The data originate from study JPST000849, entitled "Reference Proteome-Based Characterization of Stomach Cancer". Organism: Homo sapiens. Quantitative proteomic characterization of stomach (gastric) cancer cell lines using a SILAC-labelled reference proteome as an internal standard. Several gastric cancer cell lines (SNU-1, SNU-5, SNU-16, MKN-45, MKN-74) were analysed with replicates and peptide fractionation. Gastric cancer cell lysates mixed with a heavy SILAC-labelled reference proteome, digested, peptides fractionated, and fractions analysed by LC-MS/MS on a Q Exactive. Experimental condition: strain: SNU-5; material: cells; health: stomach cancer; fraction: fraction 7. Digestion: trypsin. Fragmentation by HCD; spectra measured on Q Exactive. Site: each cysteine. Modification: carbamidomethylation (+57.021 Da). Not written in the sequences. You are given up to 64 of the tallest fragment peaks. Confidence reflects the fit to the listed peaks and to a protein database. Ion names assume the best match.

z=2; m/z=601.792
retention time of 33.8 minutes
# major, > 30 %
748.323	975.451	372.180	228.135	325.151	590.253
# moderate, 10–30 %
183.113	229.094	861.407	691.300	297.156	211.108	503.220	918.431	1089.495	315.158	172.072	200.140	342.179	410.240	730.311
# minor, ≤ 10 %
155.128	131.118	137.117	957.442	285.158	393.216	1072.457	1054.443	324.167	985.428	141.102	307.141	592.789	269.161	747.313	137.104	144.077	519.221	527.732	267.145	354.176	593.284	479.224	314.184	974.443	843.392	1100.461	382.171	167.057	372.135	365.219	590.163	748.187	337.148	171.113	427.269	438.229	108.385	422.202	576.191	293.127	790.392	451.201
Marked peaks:
  137.117 y1-H2O
  144.077 internal NG-CO
  155.128 y1
  171.113 internal GL
  172.072 internal NG
  200.140 a2
  211.108 b2-NH3
  228.135 b2
  229.094 internal NGG
  267.145 b3-H2O
  285.158 b3
  314.184 a4
  315.158 y2
  324.167 b4-H2O
  325.151 b4-NH3
  337.148 y6-H2O++
  342.179 b4
  372.180 y3
  422.202 y8-H2O++
  451.201 y9-NH3++
  479.224 y10-H2O++
  503.220 y4
  590.253 y5
  592.789 precursor-H2O++
  593.284 precursor-NH3++
  691.300 y6
  730.311 y7-H2O
  748.323 y7
  843.392 y8-H2O
  861.407 y8
  918.431 y9
  957.442 y10-H2O
  975.451 y10
  1072.457 y11-NH3
  1089.495 y11
Best hit: LNGGLGTSMGCK(+8.01)
ID confidence: almost certain, 99%
PTMs: a heavy SILAC label on K12
Theoretical neutral mass: 1201.5675 Da
Protein match: UTP--glucose-1-phosphate uridylyltransferase (UGP2, Q16851)
Location: 113-124
Precursor neutral mass: 1201.569 Da
Order taken from the database: none